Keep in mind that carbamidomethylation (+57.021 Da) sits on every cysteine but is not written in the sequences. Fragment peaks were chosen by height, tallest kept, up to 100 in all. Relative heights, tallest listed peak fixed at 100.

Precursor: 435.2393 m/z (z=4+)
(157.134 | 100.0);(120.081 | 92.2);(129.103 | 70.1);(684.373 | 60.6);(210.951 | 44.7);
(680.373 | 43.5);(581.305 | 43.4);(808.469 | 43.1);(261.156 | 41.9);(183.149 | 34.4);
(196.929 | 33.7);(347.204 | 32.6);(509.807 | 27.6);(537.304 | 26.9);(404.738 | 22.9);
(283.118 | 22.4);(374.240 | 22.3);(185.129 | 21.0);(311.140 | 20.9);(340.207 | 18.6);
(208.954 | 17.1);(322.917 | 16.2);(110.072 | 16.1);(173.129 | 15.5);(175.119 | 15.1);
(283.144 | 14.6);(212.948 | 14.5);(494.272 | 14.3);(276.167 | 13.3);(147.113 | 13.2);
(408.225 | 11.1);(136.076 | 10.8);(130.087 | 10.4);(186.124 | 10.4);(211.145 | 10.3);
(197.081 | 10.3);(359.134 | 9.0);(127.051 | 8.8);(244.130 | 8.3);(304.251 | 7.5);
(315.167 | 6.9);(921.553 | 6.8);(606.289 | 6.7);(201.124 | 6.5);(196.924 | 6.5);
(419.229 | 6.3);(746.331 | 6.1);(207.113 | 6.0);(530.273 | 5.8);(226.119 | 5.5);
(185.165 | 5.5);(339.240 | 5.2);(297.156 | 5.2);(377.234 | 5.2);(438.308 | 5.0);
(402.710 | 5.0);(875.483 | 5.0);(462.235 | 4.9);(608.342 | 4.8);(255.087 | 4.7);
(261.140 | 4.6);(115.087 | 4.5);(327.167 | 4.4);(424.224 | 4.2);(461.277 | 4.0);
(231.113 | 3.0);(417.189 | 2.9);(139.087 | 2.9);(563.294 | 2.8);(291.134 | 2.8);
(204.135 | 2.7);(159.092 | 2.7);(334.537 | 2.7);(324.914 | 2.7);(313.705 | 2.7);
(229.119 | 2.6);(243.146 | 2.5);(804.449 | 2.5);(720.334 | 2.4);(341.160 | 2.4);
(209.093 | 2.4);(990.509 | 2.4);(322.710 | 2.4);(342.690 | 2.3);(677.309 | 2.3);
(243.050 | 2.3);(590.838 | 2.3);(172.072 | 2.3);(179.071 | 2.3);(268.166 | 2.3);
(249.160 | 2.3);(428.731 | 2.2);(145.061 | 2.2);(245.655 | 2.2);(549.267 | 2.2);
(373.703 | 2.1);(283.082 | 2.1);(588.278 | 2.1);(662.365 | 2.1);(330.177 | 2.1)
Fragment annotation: y1 175.119 | y2 276.167 | y3 347.204 | y4 494.272 | y5 581.305 | y6 680.373 | y7 808.469 | y7^2 404.738 | y8 921.553 | y8^2 461.277 | y9^2 509.807 | y9^3 340.207 | b2 186.124 | b3 315.167 | b4 462.235 | b5 549.267 | b6 606.289 | b7 720.334 | y3-NH3 330.177 | y5-H2O 563.294 | y6-H2O 662.365 | b3-H2O 297.156 | b6-H2O 588.278 | internal PIK 339.240 | internal PIKV 438.308 | F immonium 120.081
ID: GKEFSGNPIKVSFATR
Confidence: 99%
Lower-ranked matches: none
Formula: C78H124N22O23; Share of listed intensity explained: 34%; Taxon: Homo sapiens; Precursor neutral mass: 1736.928 Da; Order not fixed by the main ion series: G1-K2

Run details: The sample derives from Homo sapiens. Recorded for this sample: strain: HEK293; material: cells; fraction: 13. The technique used to fragment the peptides was HCD.